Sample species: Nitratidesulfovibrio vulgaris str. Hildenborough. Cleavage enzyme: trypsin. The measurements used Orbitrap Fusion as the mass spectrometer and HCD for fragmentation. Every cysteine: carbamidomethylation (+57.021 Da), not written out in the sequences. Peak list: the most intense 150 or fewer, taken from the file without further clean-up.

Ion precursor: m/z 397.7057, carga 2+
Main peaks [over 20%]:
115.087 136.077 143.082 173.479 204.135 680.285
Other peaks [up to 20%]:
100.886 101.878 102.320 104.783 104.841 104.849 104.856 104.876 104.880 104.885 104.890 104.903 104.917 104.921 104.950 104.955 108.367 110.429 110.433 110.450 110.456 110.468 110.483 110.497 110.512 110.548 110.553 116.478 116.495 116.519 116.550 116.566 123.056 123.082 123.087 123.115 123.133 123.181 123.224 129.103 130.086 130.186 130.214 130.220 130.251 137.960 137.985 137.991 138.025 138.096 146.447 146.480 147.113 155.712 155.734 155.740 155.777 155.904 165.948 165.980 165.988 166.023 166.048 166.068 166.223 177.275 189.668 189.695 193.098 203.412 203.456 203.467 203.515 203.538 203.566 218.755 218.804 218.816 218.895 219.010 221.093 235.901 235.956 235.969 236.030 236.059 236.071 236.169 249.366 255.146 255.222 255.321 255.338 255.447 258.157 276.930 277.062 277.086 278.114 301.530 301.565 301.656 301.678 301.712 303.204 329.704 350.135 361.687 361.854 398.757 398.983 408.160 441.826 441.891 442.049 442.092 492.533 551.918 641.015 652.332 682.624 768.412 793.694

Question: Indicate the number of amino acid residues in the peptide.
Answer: 8 residues.

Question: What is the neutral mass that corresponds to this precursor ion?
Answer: From (m/z − 1.00728) × 2 we get 793.397 Da.

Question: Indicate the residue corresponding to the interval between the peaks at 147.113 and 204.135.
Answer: The residue mass of glycine (G) is 57.021, which matches the gap of 57.022.

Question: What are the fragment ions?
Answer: 115.09 (a2), 129.10 (y1-H2O), 130.09 (y1-NH3), 136.08 (Y immonium), 143.08 (b2), 147.11 (y1), 204.14 (y2), 303.20 (y3), 652.33 (y6)

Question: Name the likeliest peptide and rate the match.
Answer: AAGYEVGK
Estimated confidence: 0.95